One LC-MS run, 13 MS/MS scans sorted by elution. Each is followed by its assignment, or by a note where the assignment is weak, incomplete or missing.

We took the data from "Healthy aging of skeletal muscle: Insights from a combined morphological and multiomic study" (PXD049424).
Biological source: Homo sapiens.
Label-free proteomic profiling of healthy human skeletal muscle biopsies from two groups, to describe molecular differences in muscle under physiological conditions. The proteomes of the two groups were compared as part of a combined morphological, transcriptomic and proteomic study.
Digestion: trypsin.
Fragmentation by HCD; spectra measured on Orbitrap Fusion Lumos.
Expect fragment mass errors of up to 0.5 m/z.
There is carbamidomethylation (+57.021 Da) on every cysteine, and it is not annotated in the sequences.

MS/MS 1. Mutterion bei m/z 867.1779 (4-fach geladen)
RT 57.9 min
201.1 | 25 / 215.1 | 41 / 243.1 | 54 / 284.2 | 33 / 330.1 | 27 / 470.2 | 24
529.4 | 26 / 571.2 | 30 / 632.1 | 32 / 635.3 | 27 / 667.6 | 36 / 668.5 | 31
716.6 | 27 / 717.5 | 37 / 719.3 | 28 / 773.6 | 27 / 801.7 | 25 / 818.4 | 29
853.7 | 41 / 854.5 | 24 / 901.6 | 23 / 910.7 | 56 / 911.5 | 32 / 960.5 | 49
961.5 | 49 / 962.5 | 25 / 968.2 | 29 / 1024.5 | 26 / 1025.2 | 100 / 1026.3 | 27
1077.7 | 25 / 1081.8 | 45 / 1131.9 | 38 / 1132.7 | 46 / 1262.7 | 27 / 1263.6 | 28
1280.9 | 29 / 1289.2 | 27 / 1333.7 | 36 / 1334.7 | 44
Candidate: IESSSSQVAEGQTLDLNCLVAGQAHAQVTWHK selected as M+1 [0.35] / IESSSSQVAEGQTLDLNCLVAGQ[Deamidated]AHAQVTWHK [0.30] / IESSSSQVAEGQTLDLN[Deamidated]CLVAGQAHAQVTWHK [0.10] / IESSSSQVAEGQTLDLNCLVAGQAHAQ[Deamidated]VTWHK [0.10]
Protein: Basement membrane-specific heparan sulfate proteoglycan core protein (HSPG2, P98160)
Peaks accounted for for the first candidate:
y2 +HK: 284.2
y3 +W: 470.2
y4 +T: 571.2
y9: 1077.7
y11 +GQ: 1262.7
y12 +A: 1333.7
y12++: 667.6
y14++ +LV: 773.6
y16++ +NC: 910.7
y18++ +DL: 1024.5
y20++ +TL: 1131.9
b2 +IE: 243.1
b3 +S: 330.1
b7: 719.3
b8 +V: 818.4
b18++: 960.5
y16-H2O++: 901.6
a2: 215.1

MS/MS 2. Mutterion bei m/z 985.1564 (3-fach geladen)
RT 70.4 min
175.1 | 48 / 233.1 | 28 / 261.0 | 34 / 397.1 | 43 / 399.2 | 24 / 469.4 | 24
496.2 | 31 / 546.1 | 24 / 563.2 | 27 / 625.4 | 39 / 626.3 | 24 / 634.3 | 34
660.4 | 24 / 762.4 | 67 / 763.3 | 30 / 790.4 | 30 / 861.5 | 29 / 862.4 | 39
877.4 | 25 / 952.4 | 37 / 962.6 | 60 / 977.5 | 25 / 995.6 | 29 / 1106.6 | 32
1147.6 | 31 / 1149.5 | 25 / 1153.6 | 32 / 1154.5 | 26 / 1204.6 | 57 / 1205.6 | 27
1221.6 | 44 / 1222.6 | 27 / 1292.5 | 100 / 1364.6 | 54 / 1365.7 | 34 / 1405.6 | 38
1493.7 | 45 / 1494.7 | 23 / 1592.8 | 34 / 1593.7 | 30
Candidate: SYQLANISSPSLVVECGGQTVQSCVIR selected as M+1 [0.85]
Cleavages seen: 14 of 26
Protein: Dysferlin (DYSF, O75923)
Peaks accounted for:
y1 +R: 175.1
y5: 634.3
y6 +Q: 762.4
y7 +V: 861.5
y8 +T: 962.6
y9++ +Q: 546.1
y10 +G: 1147.6
y11 +G: 1204.6
y12 +C: 1364.6
y13 +E: 1493.7
y14 +V: 1592.8
b5: 563.2
b7 +NI: 790.4
b8 +S: 877.4
b2-H2O: 233.1
b6-NH3: 660.4
y6 13C: 763.3
y11 13C: 1205.6
y12 13C: 1365.7
y13 13C: 1494.7
y14 13C: 1593.7

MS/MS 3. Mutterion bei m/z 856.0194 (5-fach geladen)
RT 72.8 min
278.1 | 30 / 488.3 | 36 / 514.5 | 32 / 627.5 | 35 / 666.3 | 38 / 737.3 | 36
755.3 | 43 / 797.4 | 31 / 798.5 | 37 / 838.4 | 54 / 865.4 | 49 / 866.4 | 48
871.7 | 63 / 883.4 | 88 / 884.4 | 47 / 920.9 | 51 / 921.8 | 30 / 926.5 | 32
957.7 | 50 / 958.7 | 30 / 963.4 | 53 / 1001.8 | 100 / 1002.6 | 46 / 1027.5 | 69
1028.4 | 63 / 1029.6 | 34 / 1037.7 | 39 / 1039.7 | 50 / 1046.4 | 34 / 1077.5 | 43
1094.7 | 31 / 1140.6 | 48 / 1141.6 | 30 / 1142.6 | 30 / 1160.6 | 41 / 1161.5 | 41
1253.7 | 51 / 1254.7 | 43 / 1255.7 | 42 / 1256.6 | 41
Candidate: EGAAHAFAQYNLDQFTPVKIEGYEDQVLITEHGDLGNGK selected as M+1 [0.65] / EGAAHAFAQYNLDQFTPVKIEGYEDQ[Deamidated]VLITEHGDLGNGK [0.10]
Peaks accounted for for the first candidate:
y5: 488.3
y8 +HGD: 797.4
y9 +E: 926.5
y10 +T: 1027.5
y11 +I: 1140.6
y12 +L: 1253.7
y15++ +DQV: 798.5
y19++: 1037.7
y24+++: 871.7
y26+++ +QF: 963.4
y27+++ +D: 1001.8
y29+++ +NL: 1077.5
b8: 755.3
b9 +Q: 883.4
b10 +Y: 1046.4
b11 +N: 1160.6
b7-H2O: 666.3
b8-H2O: 737.3
b9-H2O: 865.4
b9 13C: 884.4
y11 13C: 1141.6
y12 13C: 1254.7

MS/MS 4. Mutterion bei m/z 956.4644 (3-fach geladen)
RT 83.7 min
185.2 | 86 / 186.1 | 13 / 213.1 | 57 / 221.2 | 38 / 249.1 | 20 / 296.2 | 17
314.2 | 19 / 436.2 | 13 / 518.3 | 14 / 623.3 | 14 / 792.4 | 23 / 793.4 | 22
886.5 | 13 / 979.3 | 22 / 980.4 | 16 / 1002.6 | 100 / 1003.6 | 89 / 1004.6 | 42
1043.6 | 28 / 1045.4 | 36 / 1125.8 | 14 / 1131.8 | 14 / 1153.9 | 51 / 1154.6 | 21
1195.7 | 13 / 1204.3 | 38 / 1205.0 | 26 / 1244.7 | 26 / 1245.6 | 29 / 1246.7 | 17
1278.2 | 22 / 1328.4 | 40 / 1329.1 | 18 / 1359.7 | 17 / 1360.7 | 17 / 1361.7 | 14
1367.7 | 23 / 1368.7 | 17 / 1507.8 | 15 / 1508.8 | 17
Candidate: VITFTGCMGETYFDN[Deamidated]KPIGLWNFR [0.40] / VITFTGCMGETYFDNKPIGLWN[Deamidated]FR [0.15]
Positional isomers that this scan does not fully resolve.
Peaks accounted for for the first candidate:
y3 +NFR: 436.2
y6 +GLW: 792.4
y8 +PI: 1002.6
y10 +N[Deamidated]K: 1245.6
y10++: 623.3
y11 +D: 1360.7
y12 +F: 1507.8
y14++ +TY: 886.5
y16++ +GE: 979.3
y17++ +M: 1045.4
y19++ +GC: 1153.9
y20++ +T: 1204.3
y22++ +TF: 1328.4
b2 +VI: 213.1
b3 +T: 314.2
b3-H2O: 296.2
a2: 185.2
y10 13C: 1246.7
y11 13C: 1361.7
y12 13C: 1508.8

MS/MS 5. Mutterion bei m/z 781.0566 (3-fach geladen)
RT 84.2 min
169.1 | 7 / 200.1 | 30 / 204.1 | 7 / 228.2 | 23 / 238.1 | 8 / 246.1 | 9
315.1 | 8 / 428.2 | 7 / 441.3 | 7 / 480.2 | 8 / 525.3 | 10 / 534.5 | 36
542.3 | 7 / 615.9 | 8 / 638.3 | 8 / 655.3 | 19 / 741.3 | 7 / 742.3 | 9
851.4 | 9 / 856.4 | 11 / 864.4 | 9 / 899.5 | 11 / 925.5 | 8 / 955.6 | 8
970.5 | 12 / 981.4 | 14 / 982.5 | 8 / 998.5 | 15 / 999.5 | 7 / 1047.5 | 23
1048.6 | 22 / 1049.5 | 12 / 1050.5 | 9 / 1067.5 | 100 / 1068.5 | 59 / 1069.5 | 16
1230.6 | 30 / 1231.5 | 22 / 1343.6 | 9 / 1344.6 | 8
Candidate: NLAENISR[Deamidated]VLYPNDNFFEGK [0.99]
Mass error: +4.0 ppm
Cleavages seen: 14 of 19
Peaks accounted for:
y2 +GK: 204.1
y4 +FE: 480.2
y6 +NF: 741.3
y7 +D: 856.4
y8 +N: 970.5
y9 +P: 1067.5
y10 +Y: 1230.6
y10++: 615.9
y11 +L: 1343.6
b2 +NL: 228.2
b4 +AE: 428.2
b5 +N: 542.3
b6 +I: 655.3
b7 +S: 742.3
b8 +R[Deamidated]: 899.5
b9 +V: 998.5
y3-H2O: 315.1
b8-H2O++: 441.3
b9-NH3: 981.4
a2: 200.1
b5-NH3 or y9-H2O++: 525.3
b6-NH3 or b11++: 638.3
b9-NH3 13C: 982.5
b9 13C: 999.5
y9 13C: 1068.5
y10 13C: 1231.5
y11 13C: 1344.6

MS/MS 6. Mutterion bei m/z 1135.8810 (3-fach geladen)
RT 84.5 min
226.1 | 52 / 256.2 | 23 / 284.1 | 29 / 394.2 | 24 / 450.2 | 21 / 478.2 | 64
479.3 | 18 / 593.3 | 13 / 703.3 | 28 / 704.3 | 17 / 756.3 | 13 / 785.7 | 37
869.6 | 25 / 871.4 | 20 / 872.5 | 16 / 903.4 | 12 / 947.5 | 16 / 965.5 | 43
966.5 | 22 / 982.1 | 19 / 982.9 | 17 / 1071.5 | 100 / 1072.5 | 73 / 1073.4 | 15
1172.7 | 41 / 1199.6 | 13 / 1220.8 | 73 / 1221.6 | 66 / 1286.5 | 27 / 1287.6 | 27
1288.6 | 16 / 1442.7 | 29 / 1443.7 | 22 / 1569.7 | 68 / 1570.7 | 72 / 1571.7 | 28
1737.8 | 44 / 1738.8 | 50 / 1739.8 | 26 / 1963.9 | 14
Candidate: GVSSPIAGPAQPPPWPQPAPWSQPAFYDSSER selected as M+1 [0.45] / GVSSPIAGPAQPPPWPQ[Deamidated]PAPWSQPAFYDSSER [0.35]
Peaks accounted for for the first candidate:
y4: 478.2
y5 +D: 593.3
y6 +Y: 756.3
y7 +F: 903.4
y9 +PA: 1071.5
y10 +Q: 1199.6
y11 +S: 1286.5
y13 +PW: 1569.7
y13++: 785.7
y15 +PA: 1737.8
y15++: 869.6
y17++ +PQ: 982.1
y21++: 1220.8
b11: 965.5
b15: 1442.7
b3-H2O: 226.1
b11-H2O: 947.5
y4 13C: 479.3
b11 13C: 966.5
y9 13C: 1072.5
y11 13C: 1287.6
b15 13C: 1443.7
y13 13C: 1570.7
y15 13C: 1738.8

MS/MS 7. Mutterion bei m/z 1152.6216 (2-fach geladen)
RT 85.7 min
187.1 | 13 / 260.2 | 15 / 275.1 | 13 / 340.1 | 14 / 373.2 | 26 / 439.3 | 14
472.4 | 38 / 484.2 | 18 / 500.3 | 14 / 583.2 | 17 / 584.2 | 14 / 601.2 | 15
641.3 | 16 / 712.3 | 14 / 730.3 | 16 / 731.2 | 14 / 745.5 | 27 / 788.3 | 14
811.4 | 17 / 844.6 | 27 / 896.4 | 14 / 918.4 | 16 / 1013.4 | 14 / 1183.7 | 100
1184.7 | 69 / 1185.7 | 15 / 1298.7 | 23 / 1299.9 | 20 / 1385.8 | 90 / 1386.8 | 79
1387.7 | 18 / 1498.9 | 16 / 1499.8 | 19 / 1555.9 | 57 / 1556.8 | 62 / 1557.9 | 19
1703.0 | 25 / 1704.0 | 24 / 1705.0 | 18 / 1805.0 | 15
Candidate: unassigned

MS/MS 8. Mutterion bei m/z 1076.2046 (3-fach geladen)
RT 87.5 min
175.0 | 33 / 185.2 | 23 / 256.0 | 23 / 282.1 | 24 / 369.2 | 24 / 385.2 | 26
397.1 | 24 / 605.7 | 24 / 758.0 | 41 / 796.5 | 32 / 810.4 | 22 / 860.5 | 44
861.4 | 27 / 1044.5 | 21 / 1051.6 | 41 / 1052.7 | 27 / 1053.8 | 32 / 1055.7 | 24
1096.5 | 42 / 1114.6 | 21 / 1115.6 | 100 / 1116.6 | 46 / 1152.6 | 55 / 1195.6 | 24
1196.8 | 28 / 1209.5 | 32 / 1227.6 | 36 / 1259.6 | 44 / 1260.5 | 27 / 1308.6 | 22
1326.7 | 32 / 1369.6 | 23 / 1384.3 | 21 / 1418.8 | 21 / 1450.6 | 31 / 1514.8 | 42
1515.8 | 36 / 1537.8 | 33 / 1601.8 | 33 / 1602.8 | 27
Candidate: ANN[Deamidated]NIDALEASIVISVSPSAGSPSAP[Oxidation]GSSMPIR [0.65] / ANNN[Deamidated]IDALEASIVISVSPSAGSPSAPGSSM[Oxidation]PIR [0.10] / ANN[Deamidated]NIDALEASIVISVSPSAGSPSAPGSSM[Oxidation]PIR [0.05] / AN[Deamidated]NNIDALEASIVISVSPSAGSPSAPGSSM[Oxidation]PIR [0.05]
Positional isomers that this scan does not fully resolve.
Protein: Basement membrane-specific heparan sulfate proteoglycan core protein (HSPG2, P98160)
Peaks accounted for for the first candidate:
y1 +R: 175.0
y3 +PI: 385.2
y8: 860.5
y11 +PSA: 1115.6
y13 +GS: 1259.6
y16 +PSA: 1514.8
y16++: 758.0
y17 +S: 1601.8
b11: 1114.6
b12 +I: 1227.6
b13 +V: 1326.7
b4-H2O: 397.1
b8-NH3: 810.4
b12-H2O: 1209.5
b13-H2O: 1308.6
b11-H2O or b23-H2O++: 1096.5
y8 13C: 861.4
y11 13C: 1116.6
y13 13C: 1260.5
y16 13C: 1515.8
y17 13C: 1602.8

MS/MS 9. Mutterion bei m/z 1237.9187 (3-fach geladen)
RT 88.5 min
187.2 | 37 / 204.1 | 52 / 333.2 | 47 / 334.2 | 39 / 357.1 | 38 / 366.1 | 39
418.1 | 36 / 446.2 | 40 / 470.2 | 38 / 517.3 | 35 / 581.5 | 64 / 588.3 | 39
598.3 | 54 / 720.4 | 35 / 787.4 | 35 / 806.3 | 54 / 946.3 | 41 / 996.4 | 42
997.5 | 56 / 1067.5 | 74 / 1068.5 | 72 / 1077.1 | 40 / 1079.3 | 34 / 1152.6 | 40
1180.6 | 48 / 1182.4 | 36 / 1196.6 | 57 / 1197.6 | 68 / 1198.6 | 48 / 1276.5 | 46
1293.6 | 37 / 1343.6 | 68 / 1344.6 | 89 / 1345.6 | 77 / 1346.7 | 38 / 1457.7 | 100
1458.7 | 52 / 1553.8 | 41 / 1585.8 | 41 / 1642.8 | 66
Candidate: YNGKDEVCLTLYGDGAANQGQIFEAYNMAALWK selected as M+1 [0.35] / YNGKDEVCLTLYGDGAANQGQIFEAYN[Deamidated]MAALWK [0.25]
The 1 Da shift has two readings: isotope or deamidation.
Peaks accounted for for the first candidate:
y2 +WK: 333.2
y3 +L: 446.2
y4 +A: 517.3
y5 +A: 588.3
y8 +YNM: 996.4
y9 +A: 1067.5
y10 +E: 1196.6
y11 +F: 1343.6
b7: 806.3
b10 +CLT: 1180.6
b11 +L: 1293.6

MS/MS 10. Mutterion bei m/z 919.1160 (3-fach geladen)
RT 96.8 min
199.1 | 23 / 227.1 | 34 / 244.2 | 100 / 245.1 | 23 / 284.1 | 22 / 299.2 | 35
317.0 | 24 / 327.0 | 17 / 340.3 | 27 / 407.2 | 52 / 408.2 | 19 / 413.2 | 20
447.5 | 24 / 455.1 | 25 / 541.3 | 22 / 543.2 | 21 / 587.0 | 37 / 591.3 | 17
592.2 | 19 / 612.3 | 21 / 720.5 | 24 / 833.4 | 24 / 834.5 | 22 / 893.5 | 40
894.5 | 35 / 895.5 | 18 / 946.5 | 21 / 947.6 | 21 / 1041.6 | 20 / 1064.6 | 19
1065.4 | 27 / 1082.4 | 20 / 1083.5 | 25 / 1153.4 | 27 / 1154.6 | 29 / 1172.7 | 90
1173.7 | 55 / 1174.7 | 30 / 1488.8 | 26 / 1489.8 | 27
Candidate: YYQSPWEQAISNDPELLEALYPK selected as M+1 [0.90]
Cleavages seen: 12 of 22
Protein: Myozenin-2 (MYOZ2, Q9NPC6)
Peaks accounted for:
y2 +PK: 244.2
y3 +Y: 407.2
y5 +AL: 591.3
y6 +E: 720.5
y7 +L: 833.4
y8 +L: 946.5
y10 +PE: 1172.7
y10++: 587.0
y13 +SND: 1488.8
b2 +YY: 327.0
b3 +Q: 455.1
b6++ +SPW: 413.2
b9 +EQA: 1153.4
y10-H2O: 1154.6
b8-NH3: 1065.4
a2: 299.2
b8 or b18++: 1082.4
y3 13C: 408.2
y10 13C: 1173.7
y13 13C: 1489.8

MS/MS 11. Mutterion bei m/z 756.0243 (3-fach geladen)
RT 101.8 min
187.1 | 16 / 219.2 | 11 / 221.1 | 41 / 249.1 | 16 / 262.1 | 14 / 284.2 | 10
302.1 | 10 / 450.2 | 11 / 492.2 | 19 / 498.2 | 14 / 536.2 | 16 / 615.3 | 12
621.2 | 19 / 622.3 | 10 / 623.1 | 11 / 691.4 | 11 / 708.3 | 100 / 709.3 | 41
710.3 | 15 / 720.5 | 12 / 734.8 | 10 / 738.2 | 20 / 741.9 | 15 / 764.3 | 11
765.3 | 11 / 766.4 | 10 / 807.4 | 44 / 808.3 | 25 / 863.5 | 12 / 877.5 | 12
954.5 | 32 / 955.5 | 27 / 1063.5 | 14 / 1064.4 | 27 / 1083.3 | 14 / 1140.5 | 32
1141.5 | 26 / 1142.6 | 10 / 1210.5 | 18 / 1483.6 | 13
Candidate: TFPGFFSPMLGEFVSETESR selected as M+1 [0.40]
Peaks accounted for:
y2 +SR: 262.1
y4 +TE: 492.2
y5 +E: 621.2
y6 +S: 708.3
y7 +V: 807.4
y8 +F: 954.5
y10 +GE: 1140.5
b2 +TF: 249.1
b8-H2O: 863.5
a2: 221.1
y5 13C: 622.3
y6 13C: 709.3
y7 13C: 808.3
y10 13C: 1141.5

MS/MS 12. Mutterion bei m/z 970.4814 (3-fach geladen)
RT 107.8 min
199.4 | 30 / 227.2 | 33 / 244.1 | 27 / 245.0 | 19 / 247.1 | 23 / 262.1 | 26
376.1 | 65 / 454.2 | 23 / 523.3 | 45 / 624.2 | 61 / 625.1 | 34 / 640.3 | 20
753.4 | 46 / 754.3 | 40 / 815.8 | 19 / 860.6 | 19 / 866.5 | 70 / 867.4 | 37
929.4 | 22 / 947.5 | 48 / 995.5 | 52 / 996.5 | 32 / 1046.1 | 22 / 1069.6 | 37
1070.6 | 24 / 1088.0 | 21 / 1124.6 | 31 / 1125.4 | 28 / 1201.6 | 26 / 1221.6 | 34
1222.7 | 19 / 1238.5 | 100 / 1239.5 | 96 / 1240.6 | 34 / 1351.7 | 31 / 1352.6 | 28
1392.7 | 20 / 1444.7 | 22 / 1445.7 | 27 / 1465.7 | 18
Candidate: ILAQTLTDGGVMDELINEELETFNSR selected as M+1 [0.90]
Cleavages seen: 14 of 25
Protein: Dystrophin (DMD, P11532)
Peaks accounted for:
y2 +SR: 262.1
y3 +N: 376.1
y4 +F: 523.3
y5 +T: 624.2
y6 +E: 753.4
y7 +L: 866.5
y8 +E: 995.5
y9 +E: 1124.6
y10 +N: 1238.5
y11 +I: 1351.7
b2 +IL: 227.2
b6: 640.3
b11: 1069.6
b14 +MDE: 1444.7
y2-H2O: 244.1
y5 13C: 625.1
y7 13C: 867.4
y8 13C: 996.5
b11 13C: 1070.6
y9 13C: 1125.4
y10 13C: 1239.5
y11 13C: 1352.6

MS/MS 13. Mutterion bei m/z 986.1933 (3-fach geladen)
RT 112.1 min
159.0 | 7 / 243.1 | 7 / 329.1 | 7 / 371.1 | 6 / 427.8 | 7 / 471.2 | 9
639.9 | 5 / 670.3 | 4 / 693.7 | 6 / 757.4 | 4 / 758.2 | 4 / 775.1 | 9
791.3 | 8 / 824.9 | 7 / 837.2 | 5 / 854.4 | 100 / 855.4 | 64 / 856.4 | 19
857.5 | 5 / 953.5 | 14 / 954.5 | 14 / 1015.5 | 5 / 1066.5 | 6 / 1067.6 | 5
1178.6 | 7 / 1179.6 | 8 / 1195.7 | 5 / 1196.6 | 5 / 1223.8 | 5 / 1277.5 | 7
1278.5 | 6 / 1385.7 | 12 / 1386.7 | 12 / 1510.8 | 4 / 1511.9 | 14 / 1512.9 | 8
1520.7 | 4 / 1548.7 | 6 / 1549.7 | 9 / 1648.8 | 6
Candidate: LAWPPLLTADSGYYVLELVPSAQPGAAR selected as M+1 [0.90]
Cleavages seen: 14 of 27
Protein: von Willebrand factor A domain-containing protein 1 (VWA1, Q6PCB0)
Peaks accounted for:
y5: 471.2
y7 +AQ: 670.3
y8 +S: 757.4
y9 +P: 854.4
y9++: 427.8
y10 +V: 953.5
y11 +L: 1066.5
y12 +E: 1195.7
y23++: 1196.6
b3 +LAW: 371.1
b7: 791.3
b13: 1385.7
b14 +Y: 1548.7
b14++: 775.1
b15++ +V: 824.9
b22++: 1179.6
y12-NH3: 1178.6
y9 13C: 855.4
y11 13C: 1067.6
b13 13C: 1386.7